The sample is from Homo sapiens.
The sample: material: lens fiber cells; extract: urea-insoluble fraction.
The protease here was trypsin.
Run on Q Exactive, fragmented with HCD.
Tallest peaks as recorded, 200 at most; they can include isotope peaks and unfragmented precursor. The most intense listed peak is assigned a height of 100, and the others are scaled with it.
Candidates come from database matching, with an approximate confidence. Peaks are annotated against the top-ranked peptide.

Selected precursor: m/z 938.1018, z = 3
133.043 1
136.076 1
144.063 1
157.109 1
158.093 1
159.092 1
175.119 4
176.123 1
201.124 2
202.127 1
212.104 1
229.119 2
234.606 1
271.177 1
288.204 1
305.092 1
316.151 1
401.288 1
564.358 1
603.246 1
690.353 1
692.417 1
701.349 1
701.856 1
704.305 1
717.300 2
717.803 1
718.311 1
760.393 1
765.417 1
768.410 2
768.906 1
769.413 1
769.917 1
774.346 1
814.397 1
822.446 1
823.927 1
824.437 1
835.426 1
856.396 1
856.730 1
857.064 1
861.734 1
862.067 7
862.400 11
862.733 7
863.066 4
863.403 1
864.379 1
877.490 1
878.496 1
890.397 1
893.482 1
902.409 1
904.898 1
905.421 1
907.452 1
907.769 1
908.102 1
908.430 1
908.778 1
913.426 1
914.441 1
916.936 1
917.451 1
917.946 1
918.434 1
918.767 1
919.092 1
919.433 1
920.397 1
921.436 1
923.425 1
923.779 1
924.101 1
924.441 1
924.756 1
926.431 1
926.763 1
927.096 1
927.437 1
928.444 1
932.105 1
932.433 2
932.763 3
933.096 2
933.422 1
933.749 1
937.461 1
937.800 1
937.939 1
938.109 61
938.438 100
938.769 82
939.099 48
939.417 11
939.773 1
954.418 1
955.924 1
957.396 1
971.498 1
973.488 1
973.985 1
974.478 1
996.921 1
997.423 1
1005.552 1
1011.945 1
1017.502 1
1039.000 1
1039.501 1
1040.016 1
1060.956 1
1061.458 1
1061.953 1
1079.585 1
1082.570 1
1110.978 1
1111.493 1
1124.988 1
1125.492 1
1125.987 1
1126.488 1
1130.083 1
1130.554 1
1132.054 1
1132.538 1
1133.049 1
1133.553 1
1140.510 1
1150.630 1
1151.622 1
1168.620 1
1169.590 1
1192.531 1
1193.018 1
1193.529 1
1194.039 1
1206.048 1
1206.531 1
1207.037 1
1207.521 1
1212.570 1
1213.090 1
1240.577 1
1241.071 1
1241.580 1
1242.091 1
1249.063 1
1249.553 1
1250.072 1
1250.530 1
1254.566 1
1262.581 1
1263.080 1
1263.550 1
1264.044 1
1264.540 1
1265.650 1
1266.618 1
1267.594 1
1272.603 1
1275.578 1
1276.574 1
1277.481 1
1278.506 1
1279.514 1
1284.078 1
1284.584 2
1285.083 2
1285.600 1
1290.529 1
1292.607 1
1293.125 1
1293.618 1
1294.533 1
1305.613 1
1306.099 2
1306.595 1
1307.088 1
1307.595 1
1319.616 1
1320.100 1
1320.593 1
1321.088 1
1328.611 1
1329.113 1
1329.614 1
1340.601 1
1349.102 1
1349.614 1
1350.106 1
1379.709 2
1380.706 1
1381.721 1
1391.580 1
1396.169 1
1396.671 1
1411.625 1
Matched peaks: 175.119 -> y1 | 288.204 -> y2 | 401.288 -> y3 | 564.358 -> y4 | 692.417 -> y5 | 877.490 -> y7 | 1005.552 -> y8 | 1168.620 -> y9 | 1379.709 -> y11 | 690.353 -> y11++ | 768.410 -> y12++ | 1249.063 -> y19++ | 1292.607 -> y20++ | 862.067 -> y20+++ | 229.119 -> b2 | 316.151 -> b3 | 1277.481 -> b10 | 717.300 -> b11++ | 996.921 -> b16++ | 1060.956 -> b17++ | 1124.988 -> b18++ | 1206.531 -> b19++ | 1319.616 -> b21++ | 157.109 -> y1-H2O | 158.093 -> y1-NH3 | 271.177 -> y2-NH3 | 1265.650 -> y10-NH3 | 916.936 -> y14-NH3++ | 973.488 -> y15-NH3++ | 1039.000 -> y16-NH3++ | 1132.054 -> y17-NH3++ | 1240.577 -> y19-NH3++ | 1284.078 -> y20-NH3++ | 201.124 -> a2 | 932.105 -> parent-H2O+++ | 932.433 -> parent-NH3+++ | 938.109 -> parent+++ | 212.104 -> int. PN | 305.092 -> int. SGC(cam) | 133.043 -> immonium C(cam) | 136.076 -> immonium Y | 159.092 -> immonium W | 176.123 -> y1 iso1 | 202.127 -> a2 iso1 | 717.803 -> b11++ iso1 | 768.906 -> y12++ iso1 | 769.413 -> y12++ iso2 | 769.917 -> y12++ iso3 | 862.400 -> y20+++ iso1 | 862.733 -> y20+++ iso2 | 863.066 -> y20+++ iso3 | 878.496 -> y7 iso1 | 932.763 -> parent-NH3+++ iso1 | 933.096 -> parent-NH3+++ iso2 | 938.438 -> parent+++ iso1 | 938.769 -> parent+++ iso2 | 939.099 -> parent+++ iso3 | 973.985 -> y15-NH3++ iso1 | 997.423 -> b16++ iso1 | 1039.501 -> y16-NH3++ iso1 | 1061.458 -> b17++ iso1 | 1061.953 -> b17++ iso2 | 1125.492 -> b18++ iso1 | 1125.987 -> b18++ iso2 | 1126.488 -> b18++ iso3 | 1207.037 -> b19++ iso1 | 1241.071 -> y19-NH3++ iso1 | 1241.580 -> y19-NH3++ iso2 | 1242.091 -> y19-NH3++ iso3 | 1284.584 -> y20-NH3++ iso1 | 1285.083 -> y20-NH3++ iso2 | 1380.706 -> y11 iso1 | 1381.721 -> y11 iso2
Best candidate: VESGC(cam)WMLYERPNYQGQQYLLR and a sodium ion in place of a proton (+21.982 Da), position not fixed by the fragments
Match confidence: very likely, 90%
Competing matches: none
Source protein: Gamma-crystallin C (CRYGC, P07315)
Position in protein: 38-59
Organism: Homo sapiens